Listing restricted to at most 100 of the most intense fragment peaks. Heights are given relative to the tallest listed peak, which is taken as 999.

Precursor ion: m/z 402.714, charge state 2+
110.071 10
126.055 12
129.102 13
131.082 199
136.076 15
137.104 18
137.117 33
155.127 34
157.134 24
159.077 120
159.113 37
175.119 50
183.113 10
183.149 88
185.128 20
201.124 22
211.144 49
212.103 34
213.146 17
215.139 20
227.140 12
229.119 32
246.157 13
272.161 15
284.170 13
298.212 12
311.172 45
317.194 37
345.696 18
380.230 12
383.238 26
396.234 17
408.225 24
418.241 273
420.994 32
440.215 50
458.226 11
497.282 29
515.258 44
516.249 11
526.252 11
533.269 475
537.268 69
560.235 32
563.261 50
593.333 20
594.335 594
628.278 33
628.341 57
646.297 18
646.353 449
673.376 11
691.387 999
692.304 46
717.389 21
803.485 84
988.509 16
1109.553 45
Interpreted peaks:
y1 175.119
y2 246.157
y3 317.194
y4 418.241
y5 533.269
y6 646.353
y7 717.389
b2 159.077
b3 272.161
y5-H2O 515.258
y6-H2O 628.341
a2 131.082
First choice: SALDTAAR
Probability correct: 99%
PTMs: none; Molecular formula: C32H57N11O13; Calculated monoisotopic mass: 803.4137 Da; Cleavages seen: 7 of 7; Precursor neutral mass: 803.413 Da

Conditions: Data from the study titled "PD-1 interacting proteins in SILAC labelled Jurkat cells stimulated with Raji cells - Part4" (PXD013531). Source organism: Homo sapiens. Conditions of this sample: strain: Jurkat T cells with heavy-labelled Raji B cells; material: PD-1-OST affinity-purified complexes from cell lysate; extract: Strep-Tactin affinity purification. The proteins underwent trypsin digestion. These spectra were measured on Orbitrap Fusion Lumos. Fragments with a clear isotope pattern were recalculated as singly charged ions.